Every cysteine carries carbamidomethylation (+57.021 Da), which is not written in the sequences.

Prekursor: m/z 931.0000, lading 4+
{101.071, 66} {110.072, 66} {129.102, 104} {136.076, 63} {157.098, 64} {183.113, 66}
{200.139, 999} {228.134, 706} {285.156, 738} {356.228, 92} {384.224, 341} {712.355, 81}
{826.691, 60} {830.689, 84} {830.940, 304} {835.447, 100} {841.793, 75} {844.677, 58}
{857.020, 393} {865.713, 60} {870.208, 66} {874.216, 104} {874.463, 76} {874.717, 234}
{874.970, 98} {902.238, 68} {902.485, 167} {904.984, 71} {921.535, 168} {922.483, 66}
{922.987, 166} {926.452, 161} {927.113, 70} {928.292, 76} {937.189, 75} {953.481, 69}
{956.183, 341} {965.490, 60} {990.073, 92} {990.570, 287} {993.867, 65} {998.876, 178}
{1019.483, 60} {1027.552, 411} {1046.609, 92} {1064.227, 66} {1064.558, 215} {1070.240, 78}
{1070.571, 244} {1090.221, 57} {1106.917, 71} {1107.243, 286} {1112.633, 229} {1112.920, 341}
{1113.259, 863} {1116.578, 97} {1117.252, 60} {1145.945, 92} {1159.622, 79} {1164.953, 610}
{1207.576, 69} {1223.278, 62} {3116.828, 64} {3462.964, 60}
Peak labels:
| m/z | ion |
|---|---|
| 101.071 | immonium Q |
| 110.072 | immonium H |
| 129.102 | y(1)-H2O+ |
| 136.076 | immonium Y |
| 157.098 | int. GV |
| 200.139 | a(2)+ |
| 228.134 | b(2)+ |
| 285.156 | b(3)+ |
| 356.228 | a(4)+ |
| 384.224 | b(4)+ |
| 841.793 | y(20)+++ |
| 857.020 | y(14)++ |
| 902.238 | y(30)++++ |
| 902.485 | y(30)++++ isotope |
| 921.535 | y(15)++ |
| 990.073 | y(16)++ |
| 990.570 | y(16)++ isotope |
| 1027.552 | y(25)+++ |
| 1046.609 | y(17)++ |
| 1070.240 | y(26)+++ |
| 1070.571 | y(26)+++ isotope |
| 1112.920 | y(27)+++ |
| 1113.259 | y(27)+++ isotope |
| 1145.945 | y(28)+++ |
| 1159.622 | b(29)+++ |
| 1164.953 | y(29)+++ |
Putative IDs:
1) NLGVQQSQGWVHYMIHEPEPHILLFRRPLPK as its M+1 isotope	good, 85%
PTMs: none
Share of listed intensity explained: 64%

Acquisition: Species sampled: Homo sapiens. Protein digestion was performed with trypsin. Fragmentation method: HCD.